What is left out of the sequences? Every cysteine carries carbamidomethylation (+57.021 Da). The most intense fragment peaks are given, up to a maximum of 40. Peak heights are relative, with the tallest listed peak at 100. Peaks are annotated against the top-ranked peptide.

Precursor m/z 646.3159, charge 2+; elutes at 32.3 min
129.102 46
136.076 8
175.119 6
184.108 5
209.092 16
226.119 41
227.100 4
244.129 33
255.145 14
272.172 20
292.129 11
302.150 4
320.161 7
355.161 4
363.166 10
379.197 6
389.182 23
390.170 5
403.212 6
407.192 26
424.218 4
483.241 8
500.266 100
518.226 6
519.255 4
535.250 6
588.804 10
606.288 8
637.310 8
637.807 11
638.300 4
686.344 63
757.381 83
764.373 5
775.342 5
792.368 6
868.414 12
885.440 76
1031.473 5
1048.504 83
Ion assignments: y1+ 175.12; y2+ 272.17; y3+ 403.21; y4+ 500.27; y5+ 686.34; y6+ 757.38; y6++ 379.20; y7+ 885.44; y8+ 1048.50; y9++ 588.80; b2+ 244.13; b3+ 407.19; b4+ 535.25; b5+ 606.29; b6+ 792.37; y2-NH3+ 255.15; y4-NH3+ 483.24; y7-NH3+ 868.41; y8-NH3+ 1031.47; b2-H2O+ 226.12; b2-NH3+ 227.10; b3-H2O+ 389.18; b3-NH3+ 390.17; b4-NH3+ 518.23; b6-NH3+ 775.34; a6+ 764.37; prec-H2O++ 637.31; prec-NH3++ 637.81; int YQ 292.13; int YQA 363.17; imm. Y 136.08
Best hit: DKYQAWPMPR (99%)
Modifications: none | Error: -0.5 ppm | Bonds covered: 9 of 9

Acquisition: The peptide ions were fragmented by HCD. Source: synthetic peptides.